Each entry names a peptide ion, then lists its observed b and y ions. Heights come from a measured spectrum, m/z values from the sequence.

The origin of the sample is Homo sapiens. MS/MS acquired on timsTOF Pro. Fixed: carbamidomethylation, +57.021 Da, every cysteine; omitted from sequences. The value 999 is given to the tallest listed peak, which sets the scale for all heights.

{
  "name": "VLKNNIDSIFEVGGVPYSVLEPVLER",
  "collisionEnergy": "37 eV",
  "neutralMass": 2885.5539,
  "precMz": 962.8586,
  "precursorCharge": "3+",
  "m_z": [613.367,651.359,686.877,700.893,742.409,743.899,793.433,797.452,855.493,945.504,954.562,1016.541,1041.594,1144.636,1301.710],
  "relInt": [513,999,412,297,472,283,817,351,405,479,122,61,67,250,378],
  "label": ["y5","y11^2+","b12^2+","y12^2+","y6","b14^2+","b15^2+","b7","y7","y17^2+","y8","b19^2+","y9","b10","y11"]
}

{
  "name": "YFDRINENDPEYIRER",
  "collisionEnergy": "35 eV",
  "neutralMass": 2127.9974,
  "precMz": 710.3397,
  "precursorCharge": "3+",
  "m_z": [230.635,368.709,469.722,481.756,573.347,695.351,809.394,977.950,983.474,1052.480,1167.506,1393.602],
  "relInt": [427,483,647,999,422,220,300,520,258,103,375,42],
  "label": ["y3^2+","y5^2+","b7^2+","y7^2+","y4","b5","b6","b15^2+","y15^2+","b8","b9","b11"]
}

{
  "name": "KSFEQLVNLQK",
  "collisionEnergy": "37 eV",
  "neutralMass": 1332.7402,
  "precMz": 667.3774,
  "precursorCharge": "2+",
  "m_z": [275.171,388.255,492.245,502.298,620.304,714.451,733.388,832.456,842.509,946.499,971.552,1059.583,1187.642,1205.652],
  "relInt": [770,867,891,734,602,999,975,566,746,795,409,337,963,337],
  "label": ["y2","y3","b4","y4","b5","y6","b6","b7","y7","b8","y8","b9","b10","y10"]
}

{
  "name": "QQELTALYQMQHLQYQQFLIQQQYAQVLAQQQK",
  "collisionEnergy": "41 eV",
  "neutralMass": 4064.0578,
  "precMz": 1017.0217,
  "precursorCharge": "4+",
  "m_z": [403.230,600.299,602.326,652.852,671.336,715.410,716.881,780.910,814.478,837.452,942.537,967.528,1002.486,1013.574,1140.049,1176.637,1196.591,1304.696,1559.798],
  "relInt": [999,567,432,873,495,504,630,648,684,81,198,432,252,666,693,243,567,729,288],
  "label": ["y3","b5","y5","y11^2+","b6","y6","y12^2+","y13^2+","y7","y14^2+","y8","y16^2+","b16^2+","y9","b18^2+","y10","b19^2+","y11","y25^2+"]
}

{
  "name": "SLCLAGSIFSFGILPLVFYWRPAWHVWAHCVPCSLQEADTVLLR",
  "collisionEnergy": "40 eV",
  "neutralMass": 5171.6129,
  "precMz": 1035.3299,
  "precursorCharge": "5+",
  "m_z": [545.275,949.467,949.481,1036.513,1240.603,1353.687,1391.733,1544.263],
  "relInt": [58,748,554,709,999,612,58,58],
  "label": ["b5","y16^2+","b9","b10","b12","b13","b24^2+","y25^2+"]
}

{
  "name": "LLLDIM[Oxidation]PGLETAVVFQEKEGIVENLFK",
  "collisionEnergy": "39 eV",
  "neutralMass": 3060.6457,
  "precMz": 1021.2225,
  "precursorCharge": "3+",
  "m_z": [455.286,521.308,568.370,650.351,715.406,717.385,749.419,790.920,976.030,982.564,1157.124,1174.131,1247.649,1474.788],
  "relInt": [999,107,761,416,844,523,488,107,274,119,963,738,868,107],
  "label": ["b4","y4","b5","y5","b6","y12^2+","y6","y13^2+","y17^2+","b9","b21^2+","y21^2+","y22^2+","y26^2+"]
}

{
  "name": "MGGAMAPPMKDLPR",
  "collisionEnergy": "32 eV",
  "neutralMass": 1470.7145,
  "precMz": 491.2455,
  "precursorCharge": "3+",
  "m_z": [272.172,385.256,428.739,477.266,578.304,628.378,759.418,856.471,953.524,972.446,1024.561],
  "relInt": [597,999,714,973,940,487,279,422,661,441,350],
  "label": ["y2","y3","y7^2+","y8^2+","y10^2+","y5","y6","y7","y8","b10","y9"]
}

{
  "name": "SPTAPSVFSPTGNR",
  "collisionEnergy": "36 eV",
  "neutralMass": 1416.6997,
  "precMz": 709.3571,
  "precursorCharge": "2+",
  "m_z": [357.177,541.262,544.284,631.316,640.330,778.384,787.398,877.453,964.485,1061.537,1132.575,1233.622],
  "relInt": [715,920,460,480,411,999,548,431,470,764,460,441],
  "label": ["b4","b6","y5","y6","b7","y7","b8","y8","y9","y10","y11","y12"]
}

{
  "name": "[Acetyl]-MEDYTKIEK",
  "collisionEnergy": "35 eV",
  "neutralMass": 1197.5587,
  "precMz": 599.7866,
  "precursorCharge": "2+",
  "m_z": [303.101,389.239,418.128,517.334,618.382,682.239,781.445,896.472,923.418,1025.515],
  "relInt": [370,352,519,999,722,69,208,450,421,347],
  "label": ["b2","y3","b3","y4","y5","b5","y6","y7","b7","y8"]
}

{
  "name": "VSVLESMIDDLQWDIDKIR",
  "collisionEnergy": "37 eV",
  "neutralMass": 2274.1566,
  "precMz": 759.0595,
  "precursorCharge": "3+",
  "m_z": [286.176,399.260,416.298,528.303,531.325,537.291,593.833,615.335,644.409,708.859,759.436,765.402,830.922,874.438,938.959,945.515,995.501,1045.035,1073.574,1088.551,1186.658,1416.712],
  "relInt": [567,363,477,368,636,418,393,263,154,517,318,547,507,671,432,979,626,999,308,219,259,199],
  "label": ["b3","b4","y3","b5","y4","y8^2+","y9^2+","b6","y5","y11^2+","y6","y12^2+","y13^2+","y14^2+","y15^2+","y7","y16^2+","y17^2+","y8","y18^2+","y9","y11"]
}